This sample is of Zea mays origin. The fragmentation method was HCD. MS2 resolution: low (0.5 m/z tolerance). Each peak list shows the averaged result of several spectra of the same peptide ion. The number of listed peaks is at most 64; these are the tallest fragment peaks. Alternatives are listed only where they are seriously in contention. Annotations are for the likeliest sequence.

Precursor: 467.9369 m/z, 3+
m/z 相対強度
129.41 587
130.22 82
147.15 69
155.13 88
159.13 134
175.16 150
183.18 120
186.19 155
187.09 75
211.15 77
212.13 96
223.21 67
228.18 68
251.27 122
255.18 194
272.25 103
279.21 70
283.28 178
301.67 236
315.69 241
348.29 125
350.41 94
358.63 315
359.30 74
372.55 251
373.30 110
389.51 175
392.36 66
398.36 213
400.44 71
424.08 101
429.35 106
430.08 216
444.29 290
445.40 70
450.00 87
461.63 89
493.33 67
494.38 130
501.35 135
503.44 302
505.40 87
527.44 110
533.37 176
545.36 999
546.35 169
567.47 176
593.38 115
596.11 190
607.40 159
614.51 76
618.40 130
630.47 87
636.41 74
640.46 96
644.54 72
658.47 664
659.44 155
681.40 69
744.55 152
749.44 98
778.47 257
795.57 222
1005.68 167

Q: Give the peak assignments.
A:
175.16  y1 +R
272.25  y2 +P
444.29  y4 +AT
545.36  y5 +T
658.47  y6 +L
795.57  y7 +H
398.36  y7++
1005.68  y9 +PL
503.44  y9++
567.47  y10++ +K
596.11  y11++ +G
644.54  y12++ +P
212.13  b3 +GGP
494.38  b6 +GKP
607.40  b7 +L
744.55  b8 +H
429.35  b9++ +L
614.51  b13++
255.18  y2-NH3
640.46  y6-H2O
778.47  y7-NH3
251.27  b4-H2O
445.40  y4 iso1
546.35  y5 iso1
659.44  y6 iso1

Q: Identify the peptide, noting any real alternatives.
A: GGPGKPLHLTATPR, firm, 99%

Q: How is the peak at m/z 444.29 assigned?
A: The peak at m/z 444.29 is assigned to y4, which represents the last 4 residues (ATPR), charge 1+.

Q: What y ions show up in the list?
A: y1, y2, y4, y5, y6, y7, y9, y10, y11 and y12.

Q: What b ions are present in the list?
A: b3, b6, b7, b8, b9 and b13.